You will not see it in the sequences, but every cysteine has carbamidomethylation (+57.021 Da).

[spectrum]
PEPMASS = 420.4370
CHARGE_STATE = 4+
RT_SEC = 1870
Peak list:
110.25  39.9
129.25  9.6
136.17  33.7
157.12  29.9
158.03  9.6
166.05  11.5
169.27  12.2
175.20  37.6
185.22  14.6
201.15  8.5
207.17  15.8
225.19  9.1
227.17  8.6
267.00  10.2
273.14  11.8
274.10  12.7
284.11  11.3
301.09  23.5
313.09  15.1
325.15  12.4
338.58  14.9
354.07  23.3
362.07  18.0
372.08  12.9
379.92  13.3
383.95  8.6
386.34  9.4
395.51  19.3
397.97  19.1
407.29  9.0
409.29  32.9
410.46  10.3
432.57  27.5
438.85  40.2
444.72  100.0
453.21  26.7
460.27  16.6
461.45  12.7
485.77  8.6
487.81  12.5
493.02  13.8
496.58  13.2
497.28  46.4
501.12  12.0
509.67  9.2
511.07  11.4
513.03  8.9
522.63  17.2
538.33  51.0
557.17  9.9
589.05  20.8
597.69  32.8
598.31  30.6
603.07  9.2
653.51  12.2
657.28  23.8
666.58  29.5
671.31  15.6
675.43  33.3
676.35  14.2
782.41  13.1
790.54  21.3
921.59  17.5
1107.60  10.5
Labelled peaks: y1 +R 175.20, y3 +SF 409.29, y4 +E 538.33, y5 +H 675.43, y6 +D 790.54, y7 +M 921.59, y9 +DA 1107.60, y10^2 +S 597.69, y11^2 +H 666.58, y11^3 444.72, b2 +LA 185.22, b7^2 379.92, a2 or y1-H2O 157.12, imm H 110.25, imm Y 136.17, y3 13C 410.46, y5 13C 676.35
Candidate sequences: {"LAYHSDAMDHESFR": "near certain"}
Elemental formula: C72H103N21O24S
Theoretical neutral mass: 1677.7206 Da
Error: -1.0 ppm
Explained intensity: 42%
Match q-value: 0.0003
Precursor neutral mass: 1677.719 Da

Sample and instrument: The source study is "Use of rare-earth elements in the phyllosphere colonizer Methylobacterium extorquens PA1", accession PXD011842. In terms of species, the sample is from Methylorubrum extorquens PA1. Recorded for this sample: strain: PA1; material: bacterial cells. The digestion used trypsin. Which instrument and fragmentation? Orbitrap Fusion and HCD. Fragment m/z values are accurate only to about 0.5.